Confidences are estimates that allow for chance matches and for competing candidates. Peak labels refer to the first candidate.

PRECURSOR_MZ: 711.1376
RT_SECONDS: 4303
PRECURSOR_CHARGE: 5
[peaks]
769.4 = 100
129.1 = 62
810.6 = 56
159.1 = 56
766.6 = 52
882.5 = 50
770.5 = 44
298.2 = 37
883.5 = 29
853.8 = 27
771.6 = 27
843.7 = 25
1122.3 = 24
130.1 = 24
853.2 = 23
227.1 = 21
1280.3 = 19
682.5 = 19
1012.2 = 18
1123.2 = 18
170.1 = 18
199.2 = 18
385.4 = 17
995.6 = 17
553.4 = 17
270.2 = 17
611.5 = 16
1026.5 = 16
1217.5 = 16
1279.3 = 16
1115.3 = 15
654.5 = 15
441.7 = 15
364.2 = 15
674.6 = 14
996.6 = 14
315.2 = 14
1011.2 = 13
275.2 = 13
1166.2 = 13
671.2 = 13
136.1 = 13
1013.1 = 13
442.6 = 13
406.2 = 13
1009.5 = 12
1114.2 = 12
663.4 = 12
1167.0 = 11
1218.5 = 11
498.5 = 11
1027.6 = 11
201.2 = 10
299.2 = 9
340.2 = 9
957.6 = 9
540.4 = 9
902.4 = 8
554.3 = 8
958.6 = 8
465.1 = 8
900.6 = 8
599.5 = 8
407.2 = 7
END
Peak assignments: y1-H2O (129.1) | imm W (159.1) | y2 (275.2) | b2-NH3 (298.2) | b2 (315.2) | y6²⁺ (385.4) | y3 (406.2) | y7²⁺ (441.7) | y8²⁺ (498.5) | y4 (553.4) | y10²⁺ (611.5) | y17³⁺ (674.6) | y5 (682.5) | b12²⁺ (766.6) | y6 (769.4) | y6 iso1 (770.5) | y7 (882.5) | y7 iso1 (883.5) | y8 (995.6) | y17²⁺ (1011.2) | b19²⁺ (1166.2) | b21²⁺ (1279.3)
Peptide: WKGFSEEHNTWEPEKNLDCPELISEFMKK
Certainty: confident
Monoisotopic mass: 3550.6537 Da
Cleavages seen: 10 of 28
Source protein: Chromobox protein homolog 5 (Cbx5, Q61686)
Residues: 41-69
Observed mass: 3550.652 Da
Order taken from the database: W1-K2, G3-E12, P13-C19, P20-E21

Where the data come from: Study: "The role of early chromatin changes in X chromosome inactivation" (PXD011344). Taxon: Mus musculus. The study examines the order of chromatin and transcription changes during X chromosome loss of activity, induced by doxycycline-driven Xist expression in female mouse embryonic stem cells. To find HDAC3 interaction partners, anti-FLAG immunoprecipitations from endogenously 3xFLAG-tagged HDAC3 cells were compared with untagged parental cells by label-free mass spectrometry, in five replicates each. Proteins were cut into peptides with trypsin. Instrument: Orbitrap Fusion; fragmentation: HCD. The fragment scans are low resolution (about ±0.5 m/z).